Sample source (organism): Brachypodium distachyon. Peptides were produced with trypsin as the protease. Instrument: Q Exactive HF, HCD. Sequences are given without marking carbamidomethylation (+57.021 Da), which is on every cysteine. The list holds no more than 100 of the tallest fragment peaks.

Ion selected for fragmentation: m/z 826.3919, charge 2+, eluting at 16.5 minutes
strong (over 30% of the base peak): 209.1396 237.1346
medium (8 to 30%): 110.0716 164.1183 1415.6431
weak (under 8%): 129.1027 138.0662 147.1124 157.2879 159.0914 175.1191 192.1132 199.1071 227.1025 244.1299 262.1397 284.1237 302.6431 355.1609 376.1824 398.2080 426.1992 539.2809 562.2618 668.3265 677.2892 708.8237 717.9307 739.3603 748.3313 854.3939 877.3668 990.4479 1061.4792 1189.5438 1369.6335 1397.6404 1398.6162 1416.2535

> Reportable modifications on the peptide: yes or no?
Yes (formylation on S14).

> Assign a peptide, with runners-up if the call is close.
  HVPEGAALEADWNS[Formyl]K - 90%

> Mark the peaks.
imm H 110.0716; y1-H2O 129.1027; y1 147.1124; imm W 159.0914; internal-PE-CO 199.1071; a2 209.1396; internal-PE 227.1025; b2 237.1346; y2-H2O 244.1299; y2 262.1397; internal-PEG 284.1237; internal-PEGA 355.1609; y3 376.1824; internal-PEGAA 426.1992; internal-PEGAAL 539.2809; y4 562.2618; y5 677.2892; y6 748.3313; y7 877.3668; y8 990.4479; y9 1061.4792; y11 1189.5438; y13-H2O 1397.6404; y13-NH3 1398.6162; y13 1415.6431

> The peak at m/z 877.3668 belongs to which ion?
m/z 877.3668 corresponds to y7, i.e. the last 7 residues (EADWNSK), charge 1+.

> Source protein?
transketolase (LOC100837200, I1H1V5), residues 377 to 391.

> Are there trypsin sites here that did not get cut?
Count: 0.